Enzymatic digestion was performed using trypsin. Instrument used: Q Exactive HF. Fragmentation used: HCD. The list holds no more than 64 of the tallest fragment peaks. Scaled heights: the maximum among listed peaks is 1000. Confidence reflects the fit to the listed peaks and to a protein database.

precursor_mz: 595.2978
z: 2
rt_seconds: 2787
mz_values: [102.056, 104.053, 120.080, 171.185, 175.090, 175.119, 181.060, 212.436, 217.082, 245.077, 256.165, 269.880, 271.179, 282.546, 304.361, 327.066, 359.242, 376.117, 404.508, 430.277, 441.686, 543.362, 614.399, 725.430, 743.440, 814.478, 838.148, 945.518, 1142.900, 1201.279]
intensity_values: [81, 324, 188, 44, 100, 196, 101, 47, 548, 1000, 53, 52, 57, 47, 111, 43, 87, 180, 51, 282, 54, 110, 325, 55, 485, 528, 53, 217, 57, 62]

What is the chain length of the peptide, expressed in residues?
Residue count: 11.

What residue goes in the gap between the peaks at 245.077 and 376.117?
Between the peaks lies a gap of 131.040, matching methionine (M), for which the residue mass is 131.040.

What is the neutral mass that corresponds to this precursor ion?
1188.581 Da = 2 × (m/z − 1.00728).

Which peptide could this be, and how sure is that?
* DEMAEALAALR | confident, 99%

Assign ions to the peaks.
{"imm E": 102.056, "imm M": 104.053, "y1": 175.119, "a2": 217.082, "b2": 245.077, "ALA internal": 256.165, "y2-NH3": 271.179, "y3": 359.242, "b3": 376.117, "y4": 430.277, "y5": 543.362, "y6": 614.399, "y7-H2O": 725.430, "y7": 743.440, "y8": 814.478, "y9": 945.518}

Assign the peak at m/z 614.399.
m/z 614.399 is y6: the last 6 residues (ALAALR), charge 1+.

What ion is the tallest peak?
The peak at m/z 245.077 is the ion b2, which here means the first 2 residues (DE), charge 1+.

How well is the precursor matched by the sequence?
Theoretical m/z = 595.2977, thus error = +0.1 ppm.

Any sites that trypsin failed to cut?
There are none.